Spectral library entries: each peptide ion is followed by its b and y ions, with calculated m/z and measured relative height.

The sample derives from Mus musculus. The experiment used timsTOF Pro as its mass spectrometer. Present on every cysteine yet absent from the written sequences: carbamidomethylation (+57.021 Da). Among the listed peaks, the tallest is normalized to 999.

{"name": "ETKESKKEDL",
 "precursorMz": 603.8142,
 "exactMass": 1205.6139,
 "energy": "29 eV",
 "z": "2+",
 "msms": [[719.393, 999, "y_6"], [848.436, 835, "y_7"], [960.500, 797, "b_8"], [488.235, 645, "b_4"], [504.266, 569, "y_4"], [575.267, 557, "b_5"], [976.531, 443, "y_8"], [831.457, 417, "b_7"], [703.362, 354, "b_6"], [632.361, 316, "y_5"]]}

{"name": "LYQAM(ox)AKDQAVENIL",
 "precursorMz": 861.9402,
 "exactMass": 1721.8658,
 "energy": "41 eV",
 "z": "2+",
 "msms": [[694.323, 999, "b_6"], [488.271, 895, "y_4"], [822.418, 745, "b_7"], [476.250, 716, "b_4"], [937.445, 701, "b_8"], [623.286, 671, "b_5"], [405.213, 522, "b_3"], [1029.557, 328, "y_9"]]}

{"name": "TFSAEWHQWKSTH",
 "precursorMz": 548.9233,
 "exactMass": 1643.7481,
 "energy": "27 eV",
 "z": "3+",
 "msms": [[698.823, 999, "y_11++"], [462.228, 847, "y_7++"], [786.389, 743, "y_6"], [772.357, 727, "y_12++"], [344.156, 431, "y_3"], [658.331, 424, "y_5"], [923.448, 376, "y_7"], [655.307, 368, "y_10++"], [472.251, 320, "y_4"], [722.314, 96, "b_6"], [555.267, 72, "y_8++"]]}

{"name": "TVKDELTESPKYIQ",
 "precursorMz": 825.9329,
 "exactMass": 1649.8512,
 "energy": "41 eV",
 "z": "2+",
 "msms": [[573.288, 999, "b_5"], [551.319, 559, "y_4"], [648.372, 483, "y_5"], [686.372, 445, "b_6"], [864.446, 401, "y_7"], [735.404, 335, "y_6"], [329.218, 272, "b_3"], [965.494, 268, "y_8"], [423.224, 258, "y_3"], [1003.494, 177, "b_9"], [444.245, 167, "b_4"], [787.420, 167, "b_7"], [1078.578, 148, "y_9"], [916.462, 124, "b_8"]]}